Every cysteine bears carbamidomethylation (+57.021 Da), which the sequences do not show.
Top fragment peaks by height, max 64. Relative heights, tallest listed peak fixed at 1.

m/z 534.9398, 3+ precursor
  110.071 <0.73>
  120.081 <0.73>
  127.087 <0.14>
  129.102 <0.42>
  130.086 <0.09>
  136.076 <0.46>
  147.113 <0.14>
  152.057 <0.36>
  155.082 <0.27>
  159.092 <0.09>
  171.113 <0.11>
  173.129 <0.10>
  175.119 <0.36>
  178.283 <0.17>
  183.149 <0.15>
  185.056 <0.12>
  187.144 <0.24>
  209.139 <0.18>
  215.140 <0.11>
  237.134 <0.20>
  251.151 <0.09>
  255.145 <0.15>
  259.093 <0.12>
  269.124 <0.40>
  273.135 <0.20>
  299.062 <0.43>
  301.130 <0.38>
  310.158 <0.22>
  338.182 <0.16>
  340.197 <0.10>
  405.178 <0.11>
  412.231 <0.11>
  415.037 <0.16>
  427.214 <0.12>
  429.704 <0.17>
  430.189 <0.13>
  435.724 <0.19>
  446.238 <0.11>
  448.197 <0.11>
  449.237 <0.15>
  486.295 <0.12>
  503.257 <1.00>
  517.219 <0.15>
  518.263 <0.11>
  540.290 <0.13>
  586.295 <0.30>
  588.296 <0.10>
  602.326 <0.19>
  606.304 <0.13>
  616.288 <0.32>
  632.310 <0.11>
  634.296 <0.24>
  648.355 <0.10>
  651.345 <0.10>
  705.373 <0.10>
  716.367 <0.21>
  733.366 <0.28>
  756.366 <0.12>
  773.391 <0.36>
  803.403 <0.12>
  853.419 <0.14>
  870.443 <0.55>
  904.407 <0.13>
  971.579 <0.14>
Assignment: HYFSVVPGNVGSSPR (confidence 99%)
PTMs: none
Error: +1.6 ppm
Share of listed intensity explained: 59%
Source protein: Integrator complex subunit 7 (Ints7, Q7TQK1)
Location: 326-340
Species: Mus musculus
Observed mass: 1601.798 Da
Identified fragments:
| m/z | ion |
|---|---|
| 110.071 | imm. H |
| 120.081 | imm. F |
| 127.087 | int(PG-CO) |
| 136.076 | imm. Y |
| 155.082 | int(PG) |
| 175.119 | y_1 |
| 255.145 | y_2-NH3 |
| 269.124 | int(PGN) |
| 273.135 | a_2 |
| 301.130 | b_2 |
| 427.214 | y_9-NH3++ |
| 430.189 | b_3-H2O |
| 435.724 | y_9++ |
| 446.238 | y_4 |
| 448.197 | b_3 |
| 503.257 | y_5 |
| 517.219 | b_4-H2O |
| 602.326 | y_6 |
| 606.304 | a_5 |
| 616.288 | b_5-H2O |
| 634.296 | b_5 |
| 705.373 | a_6 |
| 716.367 | y_7 |
| 733.366 | b_6 |
| 756.366 | y_8-NH3 |
| 773.391 | y_8 |
| 853.419 | y_9-NH3 |
| 870.443 | y_9 |

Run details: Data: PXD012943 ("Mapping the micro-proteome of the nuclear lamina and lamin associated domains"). Sample: Mus musculus. Protein digestion was performed with trypsin. The fragmentation method was HCD, and the measurements were made on LTQ Orbitrap.